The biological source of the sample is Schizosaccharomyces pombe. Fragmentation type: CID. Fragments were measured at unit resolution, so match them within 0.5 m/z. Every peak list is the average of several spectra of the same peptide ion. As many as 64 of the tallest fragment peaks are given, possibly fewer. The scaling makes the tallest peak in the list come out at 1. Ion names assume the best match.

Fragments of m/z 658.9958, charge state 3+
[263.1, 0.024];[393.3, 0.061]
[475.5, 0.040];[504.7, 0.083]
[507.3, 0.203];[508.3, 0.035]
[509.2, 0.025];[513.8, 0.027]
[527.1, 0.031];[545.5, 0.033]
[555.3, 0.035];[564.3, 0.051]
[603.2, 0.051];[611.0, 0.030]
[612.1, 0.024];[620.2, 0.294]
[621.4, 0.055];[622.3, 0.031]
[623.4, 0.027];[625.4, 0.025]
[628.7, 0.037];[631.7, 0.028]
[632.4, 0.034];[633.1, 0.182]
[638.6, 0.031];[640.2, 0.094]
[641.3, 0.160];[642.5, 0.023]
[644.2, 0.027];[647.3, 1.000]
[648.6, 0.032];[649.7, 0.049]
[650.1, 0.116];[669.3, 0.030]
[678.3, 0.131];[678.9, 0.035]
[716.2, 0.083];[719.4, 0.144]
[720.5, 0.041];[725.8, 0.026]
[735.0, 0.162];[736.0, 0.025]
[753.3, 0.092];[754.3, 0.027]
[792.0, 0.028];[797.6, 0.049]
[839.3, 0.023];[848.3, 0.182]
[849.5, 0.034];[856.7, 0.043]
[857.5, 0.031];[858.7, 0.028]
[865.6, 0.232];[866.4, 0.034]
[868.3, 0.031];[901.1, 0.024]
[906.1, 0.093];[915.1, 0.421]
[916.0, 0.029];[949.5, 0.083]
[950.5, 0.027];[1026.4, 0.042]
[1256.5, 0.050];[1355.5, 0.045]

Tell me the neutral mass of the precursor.
1973.966 Da; that is (m/z − 1.00728) times 3.

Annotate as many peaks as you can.
393.3 -> y3 +FVK, 507.3 -> y4 +N, 719.4 -> y6 +VI, 949.5 -> y8 +TE, 263.1 -> b2 +DM[Oxidation], 527.1 -> b4 +TY, 640.2 -> b5 +I, 753.3 -> b6 +I, 868.3 -> b7 +D, 1026.4 -> b9 +SA, 513.8 -> b9++, 564.3 -> b10++ +T, 1256.5 -> b11 +E, 628.7 -> b11++, 1355.5 -> b12 +V, 678.3 -> b12++, 735.0 -> b13++ +I, 792.0 -> b14++ +N, 865.6 -> b15++ +F, 915.1 -> b16++ +V, 504.7 -> b9-H2O++, 555.3 -> b10-H2O++, 669.3 -> b12-H2O++, 725.8 -> b13-H2O++, 906.1 -> b16-H2O++, 620.2 -> y5 or b11-H2O++, 716.2 -> y13-H2O++ or y13-NH3++, 508.3 -> y4 M+1, 720.5 -> y6 M+1, 754.3 -> b6 M+1, 950.5 -> y8 M+1

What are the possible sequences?
#1 DM[Oxidation]TYIIDSATEVINFVK - 99%

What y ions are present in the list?
y3, y4, y6 and y8.

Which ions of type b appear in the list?
b2, b4, b5, b6, b7, b9, b10, b11, b12, b13, b14, b15 and b16.

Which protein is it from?
Homocitrate synthase, mitochondrial (lys4, Q9Y823), residues 140 to 156.

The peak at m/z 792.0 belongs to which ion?
The signal at m/z 792.0 is annotated b14++: the first 14 residues (DMTYIIDSATEVIN), charge 2+.